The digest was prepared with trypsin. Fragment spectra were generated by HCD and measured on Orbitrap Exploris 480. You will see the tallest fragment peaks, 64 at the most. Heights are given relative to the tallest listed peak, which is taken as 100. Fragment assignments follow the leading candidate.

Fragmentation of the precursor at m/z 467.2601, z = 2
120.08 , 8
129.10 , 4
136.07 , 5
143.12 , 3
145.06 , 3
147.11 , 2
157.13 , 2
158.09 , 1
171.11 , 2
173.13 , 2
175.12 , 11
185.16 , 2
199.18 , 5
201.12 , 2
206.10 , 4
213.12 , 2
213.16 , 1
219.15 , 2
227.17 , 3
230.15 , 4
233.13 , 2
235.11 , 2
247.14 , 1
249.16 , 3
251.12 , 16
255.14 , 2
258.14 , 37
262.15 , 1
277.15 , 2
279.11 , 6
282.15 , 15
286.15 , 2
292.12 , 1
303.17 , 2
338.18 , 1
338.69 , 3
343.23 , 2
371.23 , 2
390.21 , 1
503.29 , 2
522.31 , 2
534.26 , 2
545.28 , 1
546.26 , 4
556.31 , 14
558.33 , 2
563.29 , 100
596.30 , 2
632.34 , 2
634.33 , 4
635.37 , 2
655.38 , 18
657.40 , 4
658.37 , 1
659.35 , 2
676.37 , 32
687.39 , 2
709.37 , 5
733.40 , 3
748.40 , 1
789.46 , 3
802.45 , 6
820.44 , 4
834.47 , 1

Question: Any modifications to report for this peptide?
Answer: No, none.

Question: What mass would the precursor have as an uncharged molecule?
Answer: Mass (neutral) 932.506 Da, computed as (m/z − 1.00728) × 2.

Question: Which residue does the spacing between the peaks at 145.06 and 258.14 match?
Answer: The two peaks differ by 113.08; this matches leucine or isoleucine (L/I), residue mass 113.08.

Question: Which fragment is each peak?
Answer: 563.29 y4, 258.14 b3, 676.37 y5, 282.15 y4 2+, 175.12 y1, 199.18 int. IL-CO, 136.07 Imm-Y, 546.26 y4-NH3, 230.15 a3, 145.06 b2, 227.17 int. IL, 338.69 y5 2+, 143.12 int. GI-CO, 789.46 y6, 171.11 int. GI, 286.15 y2-NH3, 303.17 y2, 659.35 y5-NH3, 158.09 y1-NH3

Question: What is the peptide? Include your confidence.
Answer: SGILPYQR - 95%

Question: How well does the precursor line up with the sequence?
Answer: The error is -2.5 ppm, given a calculated m/z of 467.2613.

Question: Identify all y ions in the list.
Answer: y1, y2, y4, y5 and y6.

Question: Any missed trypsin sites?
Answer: Count: 0.